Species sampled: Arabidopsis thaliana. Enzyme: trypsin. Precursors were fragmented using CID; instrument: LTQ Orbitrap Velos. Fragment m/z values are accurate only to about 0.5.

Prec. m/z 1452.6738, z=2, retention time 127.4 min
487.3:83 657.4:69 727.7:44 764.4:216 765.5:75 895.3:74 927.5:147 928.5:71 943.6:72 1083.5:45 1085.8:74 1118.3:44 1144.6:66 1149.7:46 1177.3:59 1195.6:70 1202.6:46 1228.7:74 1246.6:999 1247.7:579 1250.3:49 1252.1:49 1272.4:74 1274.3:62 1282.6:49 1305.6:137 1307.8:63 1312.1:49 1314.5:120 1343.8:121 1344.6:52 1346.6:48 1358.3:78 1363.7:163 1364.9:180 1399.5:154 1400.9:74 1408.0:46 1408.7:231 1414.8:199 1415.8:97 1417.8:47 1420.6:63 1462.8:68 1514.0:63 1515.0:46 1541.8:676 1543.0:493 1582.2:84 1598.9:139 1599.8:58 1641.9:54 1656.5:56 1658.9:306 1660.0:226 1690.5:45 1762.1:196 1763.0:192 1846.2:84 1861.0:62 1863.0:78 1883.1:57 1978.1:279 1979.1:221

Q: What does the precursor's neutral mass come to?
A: In daltons, 2903.333, from (m/z − 1.00728) × 2.

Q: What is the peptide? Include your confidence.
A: YDRPTFYTSDPVVGYTDYPFLESTA
Match probability: 0.99
Next best: nothing close

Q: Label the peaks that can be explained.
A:
m/z 764.4: y7
m/z 765.5: y7 iso1
m/z 927.5: y8
m/z 928.5: y8 iso1
m/z 943.6: b7
m/z 1228.7: b10-H2O
m/z 1246.6: b10
m/z 1247.7: b10 iso1
m/z 1314.5: b22^2+
m/z 1343.8: b11
m/z 1363.7: y12
m/z 1399.5: b24-H2O^2+
m/z 1414.8: a12
m/z 1462.8: y13
m/z 1541.8: b13
m/z 1543.0: b13 iso1
m/z 1598.9: b14
m/z 1599.8: b14 iso1
m/z 1658.9: y15
m/z 1660.0: y15 iso1
m/z 1762.1: b15
m/z 1763.0: b15 iso1
m/z 1861.0: y17
m/z 1863.0: b16
m/z 1978.1: b17
m/z 1979.1: b17 iso1

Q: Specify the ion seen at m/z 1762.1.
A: What appears at m/z 1762.1 is b15, namely the first 15 residues (YDRPTFYTSDPVVGY), charge 1+.